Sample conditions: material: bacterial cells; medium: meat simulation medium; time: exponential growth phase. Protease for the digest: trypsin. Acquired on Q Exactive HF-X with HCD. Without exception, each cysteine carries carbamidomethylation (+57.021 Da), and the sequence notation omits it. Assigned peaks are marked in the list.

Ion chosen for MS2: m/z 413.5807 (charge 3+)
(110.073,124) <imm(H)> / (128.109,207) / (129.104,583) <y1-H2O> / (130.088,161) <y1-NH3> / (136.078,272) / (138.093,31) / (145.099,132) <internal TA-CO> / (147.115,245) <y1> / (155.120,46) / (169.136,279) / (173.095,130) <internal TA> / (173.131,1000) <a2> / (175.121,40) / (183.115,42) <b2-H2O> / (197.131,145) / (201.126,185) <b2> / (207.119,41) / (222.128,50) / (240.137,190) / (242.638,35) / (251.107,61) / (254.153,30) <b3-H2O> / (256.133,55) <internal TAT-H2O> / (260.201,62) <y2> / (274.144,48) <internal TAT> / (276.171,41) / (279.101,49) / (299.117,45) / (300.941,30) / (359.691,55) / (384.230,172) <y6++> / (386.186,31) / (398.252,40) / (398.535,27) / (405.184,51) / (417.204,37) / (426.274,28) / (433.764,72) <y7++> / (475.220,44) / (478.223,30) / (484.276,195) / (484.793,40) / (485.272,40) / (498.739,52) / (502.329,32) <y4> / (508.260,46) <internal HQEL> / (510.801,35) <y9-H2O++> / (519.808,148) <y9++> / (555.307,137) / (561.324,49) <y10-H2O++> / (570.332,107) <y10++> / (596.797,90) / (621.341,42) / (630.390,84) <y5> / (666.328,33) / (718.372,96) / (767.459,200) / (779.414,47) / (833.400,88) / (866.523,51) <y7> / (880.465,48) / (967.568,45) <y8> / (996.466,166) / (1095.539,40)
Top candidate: VTATVHQELIK
Conf.: near certain, 99%
Calculated mass: 1237.7030 Da
Intensity explained: 53%
Bonds covered: 9 of 10
Probable second peptide in the scan: SIEKPVYDYAAHTR (4+, m/z 413.22): y1 175.12, y2 276.17, y5 555.31, y6 718.37, y7 833.40, y8 996.47, y9 1095.54